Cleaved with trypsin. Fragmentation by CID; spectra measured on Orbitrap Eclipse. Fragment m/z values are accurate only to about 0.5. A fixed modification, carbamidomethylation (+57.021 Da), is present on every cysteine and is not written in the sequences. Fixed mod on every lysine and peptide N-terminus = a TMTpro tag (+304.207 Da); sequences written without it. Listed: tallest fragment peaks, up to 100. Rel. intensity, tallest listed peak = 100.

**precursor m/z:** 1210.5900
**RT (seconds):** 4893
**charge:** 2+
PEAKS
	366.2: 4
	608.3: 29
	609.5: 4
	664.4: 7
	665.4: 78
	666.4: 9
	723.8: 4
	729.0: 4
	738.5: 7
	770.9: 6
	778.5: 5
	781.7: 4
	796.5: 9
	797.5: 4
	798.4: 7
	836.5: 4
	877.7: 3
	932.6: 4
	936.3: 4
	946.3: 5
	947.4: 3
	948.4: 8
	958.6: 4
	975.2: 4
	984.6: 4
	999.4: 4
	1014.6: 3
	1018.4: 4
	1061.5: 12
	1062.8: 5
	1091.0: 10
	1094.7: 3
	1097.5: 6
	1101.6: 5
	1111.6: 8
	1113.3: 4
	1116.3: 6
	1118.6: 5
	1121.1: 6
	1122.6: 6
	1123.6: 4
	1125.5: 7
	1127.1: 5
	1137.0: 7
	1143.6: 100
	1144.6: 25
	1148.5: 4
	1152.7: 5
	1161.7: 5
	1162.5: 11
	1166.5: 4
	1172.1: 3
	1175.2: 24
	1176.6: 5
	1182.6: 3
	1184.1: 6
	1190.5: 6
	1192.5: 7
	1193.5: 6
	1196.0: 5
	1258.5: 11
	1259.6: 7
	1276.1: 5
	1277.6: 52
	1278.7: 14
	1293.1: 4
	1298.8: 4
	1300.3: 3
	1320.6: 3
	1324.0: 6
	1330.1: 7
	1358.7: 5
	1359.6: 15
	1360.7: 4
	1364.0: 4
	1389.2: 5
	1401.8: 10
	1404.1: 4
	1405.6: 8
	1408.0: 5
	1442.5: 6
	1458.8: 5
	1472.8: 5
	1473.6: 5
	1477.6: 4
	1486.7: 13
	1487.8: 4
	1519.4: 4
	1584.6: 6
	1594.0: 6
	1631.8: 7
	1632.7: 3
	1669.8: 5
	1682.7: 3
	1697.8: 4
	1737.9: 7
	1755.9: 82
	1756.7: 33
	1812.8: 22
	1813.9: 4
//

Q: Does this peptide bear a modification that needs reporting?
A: None.

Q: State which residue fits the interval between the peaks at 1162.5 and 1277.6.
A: The two peaks differ by 115.1; this matches aspartate (D), residue mass 115.0.

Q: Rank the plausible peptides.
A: STGDPWLTDGSYLDGTGFAR - 0.99

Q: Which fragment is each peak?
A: 1143.6: y(11) | 1755.9: y(16) | 665.4: b(4) | 1277.6: b(9) | 1756.7: y(16) 13C | 608.3: y(6) | 1812.8: b(14) | 1359.6: y(13) | 1278.7: b(9) 13C | 1061.5: b(7) | 1162.5: b(8) | 1258.5: y(12) | 666.4: b(4) 13C | 948.4: b(6) | 1125.5: y(11)-H2O | 1737.9: y(16)-H2O | 1584.6: b(12) | 1472.8: y(14) | 1669.8: a(13) | 1473.6: y(14) 13C | 609.5: y(6) 13C | 1360.7: y(13) 13C | 1813.9: b(14) 13C | 1697.8: b(13) | 836.5: y(8)

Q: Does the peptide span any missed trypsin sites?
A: There are none.